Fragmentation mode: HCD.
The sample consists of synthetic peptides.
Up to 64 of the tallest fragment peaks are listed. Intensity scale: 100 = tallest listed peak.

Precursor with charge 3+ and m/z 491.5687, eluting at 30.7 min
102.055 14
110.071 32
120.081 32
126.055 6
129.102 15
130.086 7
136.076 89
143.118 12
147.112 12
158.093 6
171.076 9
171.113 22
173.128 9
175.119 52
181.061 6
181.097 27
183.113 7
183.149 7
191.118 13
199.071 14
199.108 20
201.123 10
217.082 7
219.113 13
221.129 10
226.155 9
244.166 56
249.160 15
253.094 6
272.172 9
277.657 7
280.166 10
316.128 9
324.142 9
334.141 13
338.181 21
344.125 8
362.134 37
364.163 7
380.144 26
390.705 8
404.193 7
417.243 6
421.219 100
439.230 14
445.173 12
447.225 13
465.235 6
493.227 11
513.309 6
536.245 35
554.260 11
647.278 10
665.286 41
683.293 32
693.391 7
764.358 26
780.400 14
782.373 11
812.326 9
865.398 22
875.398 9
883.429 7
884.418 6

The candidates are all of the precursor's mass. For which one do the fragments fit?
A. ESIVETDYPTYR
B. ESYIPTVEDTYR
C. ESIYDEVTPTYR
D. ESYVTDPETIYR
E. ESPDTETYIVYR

Choice B, ESYIPTVEDTYR. How many b and y ions match? 4 for A, 10 for B, 5 for C, 5 for D and 3 for E.

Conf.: 0.99
Assignments:
a1: 102.055
imm Y: 136.076
y1-NH3: 158.093
int(PT-CO): 171.113
int(TV-CO): 173.128
y1: 175.119
int(PT-H2O): 181.097
int(TV-H2O): 183.113
b2-H2O: 199.071
int(PT): 199.108
int(TV): 201.123
b2: 217.082
y2: 338.181
b3-H2O: 362.134
b3: 380.144
y3-H2O: 421.219
y3: 439.230
a4: 465.235
b4: 493.227
y4-H2O: 536.245
y4: 554.260
y5-H2O: 665.286
y5: 683.293
y6-H2O: 764.358
y6: 782.373
y7-H2O: 865.398
y7: 883.429